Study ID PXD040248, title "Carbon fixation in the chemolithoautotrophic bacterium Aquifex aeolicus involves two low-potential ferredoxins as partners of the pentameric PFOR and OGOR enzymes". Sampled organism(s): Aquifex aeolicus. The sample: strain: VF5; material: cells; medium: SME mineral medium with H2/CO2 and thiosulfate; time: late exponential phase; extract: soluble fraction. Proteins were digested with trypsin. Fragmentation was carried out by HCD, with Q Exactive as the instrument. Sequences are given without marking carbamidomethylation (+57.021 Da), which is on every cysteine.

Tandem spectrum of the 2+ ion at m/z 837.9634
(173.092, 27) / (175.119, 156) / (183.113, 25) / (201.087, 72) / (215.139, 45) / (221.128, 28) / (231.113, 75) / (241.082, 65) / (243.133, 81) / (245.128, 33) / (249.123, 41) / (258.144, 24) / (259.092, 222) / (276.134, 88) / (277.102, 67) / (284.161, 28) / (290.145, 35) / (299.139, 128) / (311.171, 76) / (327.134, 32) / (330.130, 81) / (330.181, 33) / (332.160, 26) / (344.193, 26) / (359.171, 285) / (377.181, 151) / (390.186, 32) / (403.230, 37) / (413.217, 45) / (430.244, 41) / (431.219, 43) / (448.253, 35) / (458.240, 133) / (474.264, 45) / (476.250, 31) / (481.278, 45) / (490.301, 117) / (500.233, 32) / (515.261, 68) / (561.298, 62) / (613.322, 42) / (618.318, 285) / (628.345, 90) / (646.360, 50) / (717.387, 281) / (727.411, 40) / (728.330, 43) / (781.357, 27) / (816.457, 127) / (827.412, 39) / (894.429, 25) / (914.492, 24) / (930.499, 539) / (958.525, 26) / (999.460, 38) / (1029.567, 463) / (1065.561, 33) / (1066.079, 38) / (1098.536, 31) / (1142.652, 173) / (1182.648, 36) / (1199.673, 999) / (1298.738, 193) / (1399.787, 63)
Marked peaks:
  175.119 y1
  290.145 y2
  403.230 y3
  474.264 y4
  561.298 y5
  618.318 y6
  717.387 y7
  816.457 y8
  930.499 y9
  1029.567 y10
  1142.652 y11
  1199.673 y12
  1298.738 y13
  1399.787 y14
  276.134 b3
  377.181 b4
  476.250 b5
  646.360 b7
  1182.648 y12-17
  359.171 b4-18
  458.240 b5-18
  515.261 b6-18
  628.345 b7-18
  727.411 b8-18
  448.253 a5
  221.128 FT-28 internal
  231.113 FT-18 internal
  249.123 FT internal
  258.144 TVG internal
Putative peptide: GAFTVGLVNVVGSAIDR
Confidence in the match: 99%
Calculated monoisotopic mass: 1673.9101 Da; Cleavages seen: 14 of 16; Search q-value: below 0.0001; Precursor neutral mass: 1673.912 Da; Residues whose order the peaks leave open: G1-F3